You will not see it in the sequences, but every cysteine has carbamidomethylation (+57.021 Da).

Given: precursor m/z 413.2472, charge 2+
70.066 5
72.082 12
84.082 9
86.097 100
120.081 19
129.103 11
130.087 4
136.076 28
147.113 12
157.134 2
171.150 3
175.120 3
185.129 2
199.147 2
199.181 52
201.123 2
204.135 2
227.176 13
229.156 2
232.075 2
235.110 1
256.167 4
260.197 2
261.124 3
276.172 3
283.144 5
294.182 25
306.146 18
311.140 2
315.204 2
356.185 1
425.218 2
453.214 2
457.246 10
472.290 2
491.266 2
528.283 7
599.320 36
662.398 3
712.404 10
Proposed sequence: LLAAYFK
Confidence in the match: near certain, 99%
Mods: none
Calculated mass: 824.4796 Da
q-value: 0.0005
Precursor neutral mass: 824.480 Da
Residues the ladder does not order: none
Fragment annotation: {"y1": 147.113, "y2": 294.182, "y3": 457.246, "y4": 528.283, "y5": 599.320, "y6": 712.404, "b2": 227.176, "y1-H2O": 129.103, "y1-NH3": 130.087, "y2-H2O": 276.172, "a2": 199.181, "internal LA-CO": 157.134, "internal LA": 185.129, "internal AY": 235.110, "internal LAA": 256.167, "internal YF-CO": 283.144, "internal AAY": 306.146, "internal YF": 311.140, "internal AAYF": 453.214, "imm. K-NH3": 84.082, "imm. L/I": 86.097, "imm. F": 120.081, "imm. Y": 136.076}

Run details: The sample under study is from Sordaria macrospora. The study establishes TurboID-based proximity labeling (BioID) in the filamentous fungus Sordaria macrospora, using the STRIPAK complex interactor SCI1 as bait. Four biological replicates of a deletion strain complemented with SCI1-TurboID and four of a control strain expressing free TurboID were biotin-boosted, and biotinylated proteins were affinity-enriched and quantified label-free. Sample details: material: mycelium; medium: Sordaria Westergaard's medium with 50 nM biotin and 40 mg/L arginine; time: 4 days growth; treatment: biotin boost 10 µM, 30 min; extract: biotin affinity purification (Strep-Tactin). The sample was digested using trypsin. Instrument = Q Exactive HF. Note that fragments of known charge are reported as if singly charged.